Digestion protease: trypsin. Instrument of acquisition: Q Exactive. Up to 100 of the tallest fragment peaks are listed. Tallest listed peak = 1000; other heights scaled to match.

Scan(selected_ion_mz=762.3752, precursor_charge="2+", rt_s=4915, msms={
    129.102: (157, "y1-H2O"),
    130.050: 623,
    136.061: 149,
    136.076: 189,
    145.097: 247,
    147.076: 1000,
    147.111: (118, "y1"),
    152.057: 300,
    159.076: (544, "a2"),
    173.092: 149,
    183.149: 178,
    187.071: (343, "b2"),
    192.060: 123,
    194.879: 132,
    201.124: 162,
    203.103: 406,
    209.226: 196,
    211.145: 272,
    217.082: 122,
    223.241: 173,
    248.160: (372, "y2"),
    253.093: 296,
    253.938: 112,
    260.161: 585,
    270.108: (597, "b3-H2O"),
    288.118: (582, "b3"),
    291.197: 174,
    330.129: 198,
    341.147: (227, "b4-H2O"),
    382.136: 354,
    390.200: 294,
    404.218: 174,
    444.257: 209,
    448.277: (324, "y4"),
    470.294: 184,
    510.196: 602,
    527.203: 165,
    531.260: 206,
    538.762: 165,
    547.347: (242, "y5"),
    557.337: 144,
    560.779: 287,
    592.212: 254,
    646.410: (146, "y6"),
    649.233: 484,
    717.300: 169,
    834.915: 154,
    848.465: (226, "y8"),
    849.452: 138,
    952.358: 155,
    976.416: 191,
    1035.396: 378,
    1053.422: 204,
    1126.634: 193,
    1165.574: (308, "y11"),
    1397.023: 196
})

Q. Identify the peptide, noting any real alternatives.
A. DATADTTSDVVSLTK, probability 99%

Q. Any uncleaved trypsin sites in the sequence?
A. None were missed.

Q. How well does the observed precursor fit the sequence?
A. With a calculated m/z of 762.3754, the error comes to -0.3 ppm.

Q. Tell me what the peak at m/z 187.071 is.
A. m/z 187.071 is b2: the first 2 residues (DA), charge 1+.